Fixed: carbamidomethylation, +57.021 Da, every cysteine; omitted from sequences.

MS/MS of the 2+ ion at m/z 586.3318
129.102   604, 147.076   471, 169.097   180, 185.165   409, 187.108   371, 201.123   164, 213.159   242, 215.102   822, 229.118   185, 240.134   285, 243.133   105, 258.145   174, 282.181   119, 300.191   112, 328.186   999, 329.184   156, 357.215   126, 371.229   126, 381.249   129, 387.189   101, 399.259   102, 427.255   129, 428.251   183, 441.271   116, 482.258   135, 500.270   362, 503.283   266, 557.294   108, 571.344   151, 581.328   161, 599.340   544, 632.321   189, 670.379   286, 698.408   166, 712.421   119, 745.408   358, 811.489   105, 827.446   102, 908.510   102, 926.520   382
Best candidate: VDLVLEKEVAG
Est. probability: 0.99
Modifications: none
Molecular formula: C52H90N12O18
Calculated mass: 1170.6496 Da
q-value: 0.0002
From protein: Ganglioside GM2 activator (GM2A, P17900)
Protein's organism: Homo sapiens
Measured neutral mass: 1170.649 Da
Peptide ends: one end was not made by the enzyme
Matched peaks: 147.076 is y(2)+, 503.283 is y(5)+, 632.321 is y(6)+, 745.408 is y(7)+, 215.102 is b(2)+, 328.186 is b(3)+, 427.255 is b(4)+, 926.520 is b(8)+, 827.446 is y(8)-NH3+, 908.510 is b(8)-H2O+, 187.108 is a(2)+, 300.191 is a(3)+, 399.259 is a(4)+, 185.165 is LV-CO internal, 201.123 is DL-CO internal, 213.159 is LV internal, 229.118 is DL internal, 240.134 is EK-H2O internal, 243.133 is LE internal, 258.145 is EK internal, 357.215 is KEV internal, 371.229 is LEK internal, 387.189 is EKE internal, 428.251 is KEVA internal, 441.271 is DLVL internal, 500.270 is LEKE internal

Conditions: Sample source (organism): Homo sapiens. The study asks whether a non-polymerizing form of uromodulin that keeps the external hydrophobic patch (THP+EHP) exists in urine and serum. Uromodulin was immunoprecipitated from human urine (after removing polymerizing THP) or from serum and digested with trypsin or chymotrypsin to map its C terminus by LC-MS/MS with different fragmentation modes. The sample: material: urine; method: Orbitrap Exploris 480, FAIMS 3 compensation voltages, 180 min gradient. Enzyme: trypsin. Precursors were fragmented using HCD.